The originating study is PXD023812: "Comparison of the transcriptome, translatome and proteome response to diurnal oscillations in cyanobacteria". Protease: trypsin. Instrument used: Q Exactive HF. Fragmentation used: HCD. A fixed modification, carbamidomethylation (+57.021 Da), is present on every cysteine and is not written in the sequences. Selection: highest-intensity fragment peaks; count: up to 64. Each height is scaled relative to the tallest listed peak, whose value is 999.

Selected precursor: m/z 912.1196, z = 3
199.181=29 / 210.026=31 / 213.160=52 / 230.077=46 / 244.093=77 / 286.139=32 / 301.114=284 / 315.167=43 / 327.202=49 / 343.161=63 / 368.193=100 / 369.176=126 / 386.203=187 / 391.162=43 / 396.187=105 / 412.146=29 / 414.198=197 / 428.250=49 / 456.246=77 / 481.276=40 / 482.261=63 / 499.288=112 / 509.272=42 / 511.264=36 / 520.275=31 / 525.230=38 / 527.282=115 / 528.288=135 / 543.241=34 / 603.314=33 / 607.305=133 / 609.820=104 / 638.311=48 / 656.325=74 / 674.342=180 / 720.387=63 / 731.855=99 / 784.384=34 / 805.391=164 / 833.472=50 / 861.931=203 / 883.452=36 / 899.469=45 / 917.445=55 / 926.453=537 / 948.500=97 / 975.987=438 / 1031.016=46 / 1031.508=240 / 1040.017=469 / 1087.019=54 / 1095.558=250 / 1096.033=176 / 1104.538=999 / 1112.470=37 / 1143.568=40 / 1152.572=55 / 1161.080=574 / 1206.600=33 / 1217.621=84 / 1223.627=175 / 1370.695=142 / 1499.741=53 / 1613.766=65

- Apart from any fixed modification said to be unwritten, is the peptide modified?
  No, none.

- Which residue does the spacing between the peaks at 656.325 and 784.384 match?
  A gap of 128.059 fits glutamine (Q), residue mass 128.059.

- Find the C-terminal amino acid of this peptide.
  Arginine, written R.

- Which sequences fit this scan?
  AGGDLLEQVELFDEYRGQSVPAGQR [99%]

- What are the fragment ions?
  m/z 230.077: internal GGD
m/z 286.139: internal GDL
m/z 301.114: b4
m/z 315.167: internal QSV
m/z 343.161: internal GGDL
m/z 386.203: a5
m/z 396.187: b5-H2O
m/z 414.198: b5
m/z 499.288: a6
m/z 509.272: b6-H2O
m/z 511.264: y5-NH3
m/z 527.282: b6
m/z 528.288: y5
m/z 609.820: y11^2+
m/z 638.311: b7-H2O
m/z 656.325: b7
m/z 674.342: y12^2+
m/z 731.855: y13^2+
m/z 784.384: b8
m/z 805.391: y14^2+
m/z 861.931: y15^2+
m/z 883.452: b9
m/z 899.469: y9
m/z 917.445: y16-H2O^2+
m/z 926.453: y16^2+
m/z 975.987: y17^2+
m/z 1031.016: y18-H2O^2+
m/z 1031.508: y18-NH3^2+
m/z 1040.017: y18^2+
m/z 1096.033: y19-NH3^2+
m/z 1104.538: y19^2+
m/z 1161.080: y20^2+
m/z 1217.621: y21^2+

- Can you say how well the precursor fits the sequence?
  By calculation the m/z is 912.1192, which means an error of +0.4 ppm.